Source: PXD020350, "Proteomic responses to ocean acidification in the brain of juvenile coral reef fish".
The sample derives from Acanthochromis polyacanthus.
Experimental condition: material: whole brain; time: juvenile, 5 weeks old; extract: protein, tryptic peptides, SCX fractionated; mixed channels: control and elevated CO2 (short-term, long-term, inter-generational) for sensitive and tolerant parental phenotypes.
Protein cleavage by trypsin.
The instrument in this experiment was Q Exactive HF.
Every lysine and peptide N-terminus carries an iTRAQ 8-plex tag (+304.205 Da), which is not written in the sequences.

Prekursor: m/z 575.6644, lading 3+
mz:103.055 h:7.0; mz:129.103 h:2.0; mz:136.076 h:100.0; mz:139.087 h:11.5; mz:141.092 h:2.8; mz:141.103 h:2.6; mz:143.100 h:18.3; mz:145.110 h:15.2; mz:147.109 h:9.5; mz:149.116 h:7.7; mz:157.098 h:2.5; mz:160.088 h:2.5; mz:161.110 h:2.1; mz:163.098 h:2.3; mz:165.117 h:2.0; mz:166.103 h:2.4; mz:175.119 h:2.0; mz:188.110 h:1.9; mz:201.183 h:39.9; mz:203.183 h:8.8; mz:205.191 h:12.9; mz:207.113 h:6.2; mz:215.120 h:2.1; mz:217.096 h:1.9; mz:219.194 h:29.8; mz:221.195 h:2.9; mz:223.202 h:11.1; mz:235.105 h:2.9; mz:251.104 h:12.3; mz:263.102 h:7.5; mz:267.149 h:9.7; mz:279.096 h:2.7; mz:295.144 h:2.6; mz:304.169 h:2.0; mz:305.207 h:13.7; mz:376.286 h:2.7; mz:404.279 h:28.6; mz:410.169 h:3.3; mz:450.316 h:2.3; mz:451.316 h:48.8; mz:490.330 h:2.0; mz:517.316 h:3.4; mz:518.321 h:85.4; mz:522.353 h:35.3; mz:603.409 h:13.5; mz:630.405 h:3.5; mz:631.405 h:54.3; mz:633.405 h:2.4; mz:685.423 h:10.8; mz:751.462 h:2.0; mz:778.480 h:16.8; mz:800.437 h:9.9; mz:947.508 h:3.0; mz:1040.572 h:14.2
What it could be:
1. VNIFFDYAK	confident
Modifications: only the fixed ones | Error: -2.6 ppm | Explained intensity: 67% | Stretches of unproven order: none
Annotated peaks: 451.316 y(1), 522.353 y(2), 685.423 y(3), 800.437 y(4), 947.508 y(5), 404.279 b(1), 518.321 b(2), 631.405 b(3), 778.480 b(4), 1040.572 b(6), 376.286 a(1), 490.330 a(2), 603.409 a(3), 207.113 int YA-CO, 235.105 int YA, 251.104 int DY-CO, 263.102 int FD, 267.149 int FF-CO, 279.096 int DY, 295.144 int FF, 410.169 int FFD, 136.076 imm(Y)